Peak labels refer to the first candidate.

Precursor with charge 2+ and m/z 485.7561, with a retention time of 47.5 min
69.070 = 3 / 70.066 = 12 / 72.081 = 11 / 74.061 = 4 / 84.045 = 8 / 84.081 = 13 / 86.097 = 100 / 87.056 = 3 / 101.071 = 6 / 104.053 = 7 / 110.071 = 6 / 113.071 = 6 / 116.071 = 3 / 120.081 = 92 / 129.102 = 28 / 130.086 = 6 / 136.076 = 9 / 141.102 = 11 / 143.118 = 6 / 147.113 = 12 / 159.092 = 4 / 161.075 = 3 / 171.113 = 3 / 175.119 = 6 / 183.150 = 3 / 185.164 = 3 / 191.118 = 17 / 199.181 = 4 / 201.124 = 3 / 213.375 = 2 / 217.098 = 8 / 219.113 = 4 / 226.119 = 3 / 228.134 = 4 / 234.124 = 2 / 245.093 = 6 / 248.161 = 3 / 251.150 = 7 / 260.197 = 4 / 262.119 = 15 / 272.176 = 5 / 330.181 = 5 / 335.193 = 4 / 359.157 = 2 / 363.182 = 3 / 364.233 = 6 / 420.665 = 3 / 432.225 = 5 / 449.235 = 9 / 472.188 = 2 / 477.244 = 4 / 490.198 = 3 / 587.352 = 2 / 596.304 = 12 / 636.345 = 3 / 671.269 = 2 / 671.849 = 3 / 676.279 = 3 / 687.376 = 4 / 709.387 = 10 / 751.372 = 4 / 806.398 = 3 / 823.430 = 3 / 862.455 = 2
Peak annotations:
| m/z | ion |
|---|---|
| 86.097 | L/I immonium |
| 120.081 | F immonium |
| 129.102 | y1-H2O |
| 262.119 | b2 |
| 84.081 | K-NH3 immonium |
| 147.113 | y1 |
| 596.304 | y5 |
| 709.387 | y6 |
| 449.235 | y4 |
| 130.086 | y1-NH3 |
| 245.093 | b2-NH3 |
| 335.193 | y3 |
| 477.244 | prec-NH3(2+) |
| 228.134 | internal-NL |
| 74.061 | T immonium |
| 823.430 | y7 |
| 248.161 | y2 |
| 87.056 | N immonium |
| 234.124 | a2 |
Best hit: FNLFNSTK, high, 90%
Modifications: none; Molecular formula: C45H67N11O13; Theoretical neutral mass: 969.4920 Da; Matched intensity: 60%; Backbone bonds with an ion: 7 of 7; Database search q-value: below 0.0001; Precursor neutral mass: 969.498 Da; Order not shown by the fragments: none

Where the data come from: Species sampled: Maribacter sp. MAR_2009_72. Sample details: strain: MAR_2009_72 (DSM 29384); material: cells; medium: HaHa_100V with 0.3 g/L casamino acids; treatment: galactose; dose: 2 g/L; time: harvest at OD600 0.25. The peptides come from proteins digested with trypsin. Instrument used: Q Exactive HF. Fragmentation used: HCD.